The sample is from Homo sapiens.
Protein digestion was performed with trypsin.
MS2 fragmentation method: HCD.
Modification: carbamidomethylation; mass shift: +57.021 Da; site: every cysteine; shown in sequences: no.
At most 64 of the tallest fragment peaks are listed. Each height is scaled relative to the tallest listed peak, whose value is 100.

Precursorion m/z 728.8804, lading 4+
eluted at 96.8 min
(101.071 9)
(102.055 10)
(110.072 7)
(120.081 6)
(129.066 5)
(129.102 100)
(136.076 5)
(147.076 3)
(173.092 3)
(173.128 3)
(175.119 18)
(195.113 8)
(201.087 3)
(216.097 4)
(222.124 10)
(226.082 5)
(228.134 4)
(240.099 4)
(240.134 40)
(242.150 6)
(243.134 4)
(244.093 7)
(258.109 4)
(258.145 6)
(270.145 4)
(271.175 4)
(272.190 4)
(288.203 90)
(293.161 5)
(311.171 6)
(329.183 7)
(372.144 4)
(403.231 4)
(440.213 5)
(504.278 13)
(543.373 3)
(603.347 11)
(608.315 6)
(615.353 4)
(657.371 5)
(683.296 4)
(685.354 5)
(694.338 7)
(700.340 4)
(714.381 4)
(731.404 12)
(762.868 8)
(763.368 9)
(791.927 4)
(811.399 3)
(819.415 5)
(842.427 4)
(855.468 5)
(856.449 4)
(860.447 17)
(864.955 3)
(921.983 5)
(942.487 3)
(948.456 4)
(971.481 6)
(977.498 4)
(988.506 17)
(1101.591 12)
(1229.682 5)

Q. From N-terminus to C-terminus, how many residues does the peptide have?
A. A total of 24 residues.

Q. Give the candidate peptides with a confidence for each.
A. EKAENEKIQNEQLEKLQEQVTDLR
Reliability: 0.99

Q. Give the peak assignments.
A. y2 288.203, b2-H2O 240.134, y1 175.119, y7 860.447, y8 988.506, y4 504.278, y9 1101.591, y6 731.404, y5 603.347, a1 102.055, Q immonium 101.071, b3 329.183, EN internal 244.093, y8-NH3 971.481, IQ internal 242.150, b2 258.145, b3-H2O 311.171, EN-H2O internal 226.082, b4-H2O 440.213, y10 1229.682, y15(2+) 921.983, QV internal 228.134, EQ internal 258.109, y14-NH3(2+) 856.449, y16-NH3(2+) 977.498, b6-H2O 683.296, y2-NH3 271.175, y3 403.231, y6-NH3 714.381, y13-NH3(2+) 791.927, EQ-H2O internal 240.099, EN-CO internal 216.097, LE internal 243.134, b7-H2O 811.399, AE-CO internal 173.092, AE internal 201.087, b8 942.487, y14(2+) 864.955

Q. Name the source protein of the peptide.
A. Nucleoprotein TPR (TPR, P12270), residues 685 to 708.

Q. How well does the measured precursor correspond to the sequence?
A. Calculated m/z 728.8794 implies an error of +1.3 ppm.